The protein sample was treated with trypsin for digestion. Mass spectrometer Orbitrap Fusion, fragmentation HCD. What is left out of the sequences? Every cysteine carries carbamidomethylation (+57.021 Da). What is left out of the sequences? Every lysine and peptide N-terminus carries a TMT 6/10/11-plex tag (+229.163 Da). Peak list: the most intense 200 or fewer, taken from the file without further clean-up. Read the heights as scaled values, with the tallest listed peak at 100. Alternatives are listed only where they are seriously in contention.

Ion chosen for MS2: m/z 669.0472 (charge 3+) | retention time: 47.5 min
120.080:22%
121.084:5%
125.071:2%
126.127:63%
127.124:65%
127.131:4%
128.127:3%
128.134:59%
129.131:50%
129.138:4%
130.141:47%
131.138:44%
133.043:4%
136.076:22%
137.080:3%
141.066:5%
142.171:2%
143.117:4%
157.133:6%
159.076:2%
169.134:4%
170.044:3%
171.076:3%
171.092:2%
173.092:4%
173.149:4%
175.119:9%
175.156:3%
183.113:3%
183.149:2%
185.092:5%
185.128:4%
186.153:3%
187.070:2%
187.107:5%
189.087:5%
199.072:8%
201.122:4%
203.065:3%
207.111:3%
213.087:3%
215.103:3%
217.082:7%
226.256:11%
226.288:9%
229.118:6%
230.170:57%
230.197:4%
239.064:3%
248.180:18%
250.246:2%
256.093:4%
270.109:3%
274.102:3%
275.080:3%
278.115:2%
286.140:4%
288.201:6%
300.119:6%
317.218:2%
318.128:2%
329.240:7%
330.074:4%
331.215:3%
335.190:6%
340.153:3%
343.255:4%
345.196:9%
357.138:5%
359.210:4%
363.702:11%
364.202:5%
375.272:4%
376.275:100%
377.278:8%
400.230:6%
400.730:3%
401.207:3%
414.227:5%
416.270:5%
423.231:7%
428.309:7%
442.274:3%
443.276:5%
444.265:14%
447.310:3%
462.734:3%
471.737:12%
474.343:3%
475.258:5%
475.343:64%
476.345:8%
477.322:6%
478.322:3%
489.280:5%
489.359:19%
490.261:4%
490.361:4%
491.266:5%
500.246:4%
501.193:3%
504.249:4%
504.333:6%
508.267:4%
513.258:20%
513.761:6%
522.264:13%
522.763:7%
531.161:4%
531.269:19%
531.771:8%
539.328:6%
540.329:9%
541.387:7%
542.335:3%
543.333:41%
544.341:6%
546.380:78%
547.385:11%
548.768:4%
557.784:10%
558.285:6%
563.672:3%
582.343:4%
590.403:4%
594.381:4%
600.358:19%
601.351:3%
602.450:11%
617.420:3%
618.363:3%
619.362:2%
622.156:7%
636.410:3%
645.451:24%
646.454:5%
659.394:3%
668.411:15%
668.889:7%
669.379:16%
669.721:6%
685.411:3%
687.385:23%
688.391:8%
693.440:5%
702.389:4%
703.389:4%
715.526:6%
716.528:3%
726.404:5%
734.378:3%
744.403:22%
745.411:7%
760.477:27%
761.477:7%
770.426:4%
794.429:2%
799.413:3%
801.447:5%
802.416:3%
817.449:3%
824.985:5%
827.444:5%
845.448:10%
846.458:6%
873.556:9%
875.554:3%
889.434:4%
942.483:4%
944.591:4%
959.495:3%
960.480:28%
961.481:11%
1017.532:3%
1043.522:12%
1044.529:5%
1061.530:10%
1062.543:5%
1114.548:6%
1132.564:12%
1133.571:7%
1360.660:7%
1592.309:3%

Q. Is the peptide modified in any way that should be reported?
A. Nope.

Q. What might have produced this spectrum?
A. DVVGSGTDTALDVAVK - 99%

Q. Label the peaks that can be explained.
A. 376.275 y1, 546.380 y3, 127.124 reporter ion, 475.343 y2, 126.127 reporter ion, 128.134 reporter ion, 230.170 tag ion, 129.131 reporter ion, 130.141 reporter ion, 131.138 reporter ion, 543.333 b3, 960.480 b8, 760.477 y5, 645.451 y4, 687.385 b5, 744.403 b6, 600.358 b4, 444.265 b2, 1132.564 b10, 1043.522 b9-H2O, 547.385 y3 iso1, 961.481 b8 iso1, 845.448 b7, 1061.530 b9, 345.196 b1, 873.556 y6, 199.072 int TD-H2O, 476.345 y2 iso1, 688.391 b5 iso1, 377.278 y1 iso1, 745.411 b6 iso1, 217.082 int TD, 761.477 y5 iso1, 1133.571 b10 iso1, 1360.660 b12, 157.133 int AL-CO, 229.118 int LD, 1114.548 b10-H2O, 846.458 b7 iso1, 300.119 int TDT-H2O, 544.341 b3 iso1, 187.107 int DV-CO, 141.066 int GT-H2O, 726.404 b6-H2O, 827.444 b7-H2O, 189.087 int TD-CO, 1062.543 b9 iso1, 416.270 a2, 1044.529 b9-H2O iso1, 646.454 y4 iso1, 129.138 reporter ion, 256.093 int GTD-H2O, 173.092 int TA, 185.128 int AL, 201.122 int LD-CO, 127.131 reporter ion, 944.591 y7, 582.343 b4-H2O, 942.483 b8-H2O, 286.140 int DVA, 215.103 int DV, 659.394 a5, 128.127 reporter ion, 274.102 int GTD, 159.076 int GT, 318.128 int TDT